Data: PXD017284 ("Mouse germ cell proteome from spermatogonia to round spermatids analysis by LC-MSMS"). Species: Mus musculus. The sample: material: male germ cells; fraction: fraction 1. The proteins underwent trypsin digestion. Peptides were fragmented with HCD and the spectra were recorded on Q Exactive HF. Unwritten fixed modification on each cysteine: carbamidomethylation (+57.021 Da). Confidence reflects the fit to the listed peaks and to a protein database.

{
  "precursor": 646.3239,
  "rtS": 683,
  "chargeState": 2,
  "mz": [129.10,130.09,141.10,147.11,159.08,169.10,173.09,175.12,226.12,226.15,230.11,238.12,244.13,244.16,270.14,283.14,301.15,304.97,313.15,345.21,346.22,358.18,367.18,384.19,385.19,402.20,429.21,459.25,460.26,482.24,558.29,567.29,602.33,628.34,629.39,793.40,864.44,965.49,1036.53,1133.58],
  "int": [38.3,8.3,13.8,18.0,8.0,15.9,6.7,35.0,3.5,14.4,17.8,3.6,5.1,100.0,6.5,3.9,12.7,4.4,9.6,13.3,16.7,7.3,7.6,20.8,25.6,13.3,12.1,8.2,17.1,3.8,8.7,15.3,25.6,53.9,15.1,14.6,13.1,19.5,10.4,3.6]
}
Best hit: GTPATAGSSGETKK
Match confidence: 0.90
Formula: C52H90N16O22
Precursor error: -6.4 ppm
Explained intensity: 25%
Bond coverage: 6 of 13
Source protein: Replication factor C subunit 4 (Rfc4, Q99J62)
Residues: 21-34
Observed mass: 1290.633 Da
Labelled peaks: 129.10 y_1-H2O; 130.09 y_1-NH3; 147.11 y_1; 159.08 b_2; 238.12 b_3-H2O; 558.29 y_12-H2O²⁺; 567.29 y_12²⁺; 793.40 y_8; 864.44 y_9; 965.49 y_10; 1036.53 y_11; 1133.58 y_12